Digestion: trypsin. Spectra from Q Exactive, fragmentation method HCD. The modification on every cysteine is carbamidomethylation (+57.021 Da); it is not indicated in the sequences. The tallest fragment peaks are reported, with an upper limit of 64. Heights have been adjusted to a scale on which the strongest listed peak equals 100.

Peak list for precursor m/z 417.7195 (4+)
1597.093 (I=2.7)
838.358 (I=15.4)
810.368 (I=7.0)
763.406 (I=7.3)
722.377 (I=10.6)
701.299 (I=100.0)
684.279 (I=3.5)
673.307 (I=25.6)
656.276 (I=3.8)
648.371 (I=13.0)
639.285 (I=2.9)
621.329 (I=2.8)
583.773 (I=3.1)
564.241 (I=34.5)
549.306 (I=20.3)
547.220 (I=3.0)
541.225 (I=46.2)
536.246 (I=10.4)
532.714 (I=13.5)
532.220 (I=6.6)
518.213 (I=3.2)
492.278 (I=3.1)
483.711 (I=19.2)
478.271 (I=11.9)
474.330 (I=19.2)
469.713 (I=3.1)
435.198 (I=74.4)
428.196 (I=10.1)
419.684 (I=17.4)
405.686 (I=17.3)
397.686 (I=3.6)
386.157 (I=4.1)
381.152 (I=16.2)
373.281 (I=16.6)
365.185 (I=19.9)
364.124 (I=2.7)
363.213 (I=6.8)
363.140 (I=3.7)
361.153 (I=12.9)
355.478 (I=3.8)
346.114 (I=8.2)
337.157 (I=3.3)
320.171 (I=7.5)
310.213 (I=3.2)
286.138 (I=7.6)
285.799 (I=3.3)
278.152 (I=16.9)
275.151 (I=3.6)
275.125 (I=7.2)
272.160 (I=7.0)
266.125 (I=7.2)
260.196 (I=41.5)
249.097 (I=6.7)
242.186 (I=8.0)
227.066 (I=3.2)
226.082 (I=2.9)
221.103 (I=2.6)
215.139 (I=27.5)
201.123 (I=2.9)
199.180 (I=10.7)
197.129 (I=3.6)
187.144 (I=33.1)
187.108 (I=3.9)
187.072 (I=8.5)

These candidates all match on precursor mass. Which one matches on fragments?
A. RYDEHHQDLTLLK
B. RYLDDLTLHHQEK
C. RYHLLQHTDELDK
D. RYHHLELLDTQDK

A fits best. b and y ions matched to peaks: 13 for A, 1 for B, 1 for C and 1 for D.

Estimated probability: 99%
Peak identities: 260.20 y2 | 373.28 y3 | 187.14 y3^2 | 474.33 y4 | 320.17 b2 | 435.20 b3 | 564.24 b4 | 701.30 b5 | 838.36 b6 | 419.68 b6^2 | 483.71 b7^2 | 541.23 b8^2 | 361.15 b8^3 | 242.19 y2-H2O | 547.22 b4-NH3 | 684.28 b5-NH3 | 532.22 b8-H2O^2 | 532.71 b8-NH3^2 | 639.29 b10-H2O^2 | 536.25 a4 | 673.31 a5 | 810.37 a6 | 197.13 int. LT-H2O | 215.14 int. LT | 266.13 int. HQ | 275.13 int. HH | 381.15 int. HQD | 518.21 int. HHQD